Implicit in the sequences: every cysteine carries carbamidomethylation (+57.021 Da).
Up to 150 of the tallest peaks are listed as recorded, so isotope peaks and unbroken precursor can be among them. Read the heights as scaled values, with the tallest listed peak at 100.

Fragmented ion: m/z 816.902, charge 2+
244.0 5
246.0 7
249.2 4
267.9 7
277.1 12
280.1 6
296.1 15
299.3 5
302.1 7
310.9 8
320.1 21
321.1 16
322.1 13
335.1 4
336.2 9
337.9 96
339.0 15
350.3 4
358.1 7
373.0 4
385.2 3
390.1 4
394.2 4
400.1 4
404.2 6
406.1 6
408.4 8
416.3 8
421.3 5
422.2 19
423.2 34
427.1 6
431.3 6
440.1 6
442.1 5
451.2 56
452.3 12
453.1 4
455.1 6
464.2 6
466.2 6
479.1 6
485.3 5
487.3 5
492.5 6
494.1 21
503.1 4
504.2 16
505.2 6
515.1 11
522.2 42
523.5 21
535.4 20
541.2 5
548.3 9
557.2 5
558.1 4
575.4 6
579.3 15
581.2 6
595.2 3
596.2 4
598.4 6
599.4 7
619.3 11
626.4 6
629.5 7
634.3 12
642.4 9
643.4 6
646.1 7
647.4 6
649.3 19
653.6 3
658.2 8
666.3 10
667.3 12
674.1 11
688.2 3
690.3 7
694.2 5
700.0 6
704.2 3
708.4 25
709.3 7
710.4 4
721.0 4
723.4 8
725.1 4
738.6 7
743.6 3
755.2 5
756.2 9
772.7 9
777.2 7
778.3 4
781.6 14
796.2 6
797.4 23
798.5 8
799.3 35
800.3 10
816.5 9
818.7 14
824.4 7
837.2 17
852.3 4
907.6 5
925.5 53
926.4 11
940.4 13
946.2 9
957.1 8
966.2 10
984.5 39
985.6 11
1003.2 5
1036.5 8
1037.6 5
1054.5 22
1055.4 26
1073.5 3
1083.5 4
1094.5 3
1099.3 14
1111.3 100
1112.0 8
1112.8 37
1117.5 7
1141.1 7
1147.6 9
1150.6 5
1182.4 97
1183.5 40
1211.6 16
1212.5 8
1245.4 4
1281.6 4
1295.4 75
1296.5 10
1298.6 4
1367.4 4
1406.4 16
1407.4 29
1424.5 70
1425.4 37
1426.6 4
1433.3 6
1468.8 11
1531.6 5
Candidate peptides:
1. AHEIAGEEFNLSSTK (prob. 99%)
Modifications: none
Calculated mass: 1631.7791 Da
Matched intensity: 55%
Protein match: DNA polymerase I (polA, P00582)
Species: Escherichia coli
Peak assignments: {"320.1": "b3-H2O", "335.1": "y3", "337.9": "b3", "404.2": "y4-H2O", "422.2": "y4", "423.2": "a4", "451.2": "b4", "452.3": "b4 13C", "494.1": "a5", "504.2": "b5-H2O", "505.2": "b5-H2O 13C", "522.2": "b5", "535.4": "y5", "579.3": "b6", "649.3": "y6", "690.3": "b7-H2O", "708.4": "b7", "709.3": "b7 13C", "781.6": "y14²⁺", "837.2": "b8", "925.5": "y8", "926.4": "y8 13C", "966.2": "b9-H2O", "984.5": "b9", "985.6": "b9 13C", "1036.5": "y9-H2O", "1037.6": "y9-H2O 13C", "1054.5": "y9", "1094.5": "y10-NH3", "1111.3": "y10", "1182.4": "y11", "1183.5": "y11 13C", "1211.6": "b11", "1212.5": "b11 13C", "1281.6": "b12-NH3", "1295.4": "y12", "1296.5": "y12 13C", "1298.6": "b12", "1424.5": "y13", "1425.4": "y13 13C"}

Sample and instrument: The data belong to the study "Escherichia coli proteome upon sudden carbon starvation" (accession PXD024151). The sample originates from Escherichia coli. Protease used: trypsin. Recorded with CID fragmentation (instrument: LTQ Orbitrap Elite). Fragments were measured at unit resolution, so match them within 0.5 m/z.